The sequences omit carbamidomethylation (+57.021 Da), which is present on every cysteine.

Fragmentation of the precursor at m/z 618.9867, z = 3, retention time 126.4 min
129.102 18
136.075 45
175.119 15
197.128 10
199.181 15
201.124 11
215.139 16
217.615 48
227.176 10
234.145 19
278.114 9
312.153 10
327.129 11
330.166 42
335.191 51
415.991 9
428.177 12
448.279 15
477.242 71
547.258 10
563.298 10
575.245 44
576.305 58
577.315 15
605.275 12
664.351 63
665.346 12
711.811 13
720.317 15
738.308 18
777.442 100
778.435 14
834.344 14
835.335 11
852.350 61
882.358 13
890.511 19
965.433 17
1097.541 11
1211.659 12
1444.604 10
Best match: TPNDFYNLLLTDITSK
Conf.: almost certain
Intensity explained: 65% | Bonds covered: 11 of 15 | Species: Streptococcus mutans | Measured neutral mass: 1853.938 Da
Ions assigned: 777.442 -> y7, 664.351 -> y6, 852.350 -> b7, 335.191 -> y3, 136.075 -> Imm-Y, 575.245 -> b5, 330.166 -> internal-LTD, 234.145 -> y2, 890.511 -> y8, 129.102 -> y1-H2O, 738.308 -> b6, 965.433 -> b8, 215.139 -> internal-LT, 199.181 -> internal-LL-CO, 448.279 -> y4, 834.344 -> b7-H2O, 428.177 -> b4, 327.129 -> internal-PND, 835.335 -> b7-NH3, 563.298 -> y5, 312.153 -> internal-LTD-H2O, 197.128 -> internal-LT-H2O, 227.176 -> internal-LL, 278.114 -> internal-YN

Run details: Organism: Streptococcus mutans serotype C. Peptides were generated by digestion with trypsin. Mass spectrometer: Q Exactive HF.